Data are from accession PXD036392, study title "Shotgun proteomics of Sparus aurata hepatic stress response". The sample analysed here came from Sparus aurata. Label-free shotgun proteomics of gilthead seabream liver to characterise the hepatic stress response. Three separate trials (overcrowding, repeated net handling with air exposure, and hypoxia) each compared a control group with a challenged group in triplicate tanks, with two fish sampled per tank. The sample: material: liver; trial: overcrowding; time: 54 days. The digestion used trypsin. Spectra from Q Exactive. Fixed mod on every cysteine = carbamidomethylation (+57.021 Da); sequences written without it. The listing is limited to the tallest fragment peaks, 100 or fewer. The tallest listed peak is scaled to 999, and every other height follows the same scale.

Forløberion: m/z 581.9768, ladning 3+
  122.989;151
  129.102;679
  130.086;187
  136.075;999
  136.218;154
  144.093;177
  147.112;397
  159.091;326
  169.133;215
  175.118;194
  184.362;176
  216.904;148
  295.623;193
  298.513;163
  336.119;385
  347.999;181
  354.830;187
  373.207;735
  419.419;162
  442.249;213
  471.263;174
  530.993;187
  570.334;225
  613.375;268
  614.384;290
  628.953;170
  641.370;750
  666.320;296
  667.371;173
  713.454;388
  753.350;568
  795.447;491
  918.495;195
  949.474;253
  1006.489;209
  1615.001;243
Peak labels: 175.118 y1+, 666.320 y6+, 753.350 y7+, 949.474 y9+, 1006.489 y10+, 471.263 b4+, 570.334 b5+, 641.370 b6+, 795.447 b8+, 613.375 a6+
Interpretation: RVNTVAPGPVSGTEGFR
Confidence: 99%
Other candidates: nothing close
Mods: none; Monoisotopic mass: 1742.9064 Da; Matched intensity: 31%; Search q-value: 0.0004; Neutral mass: 1742.909 Da; Order not fixed by the main ion series: R1-T4, P9-V10, G12-F16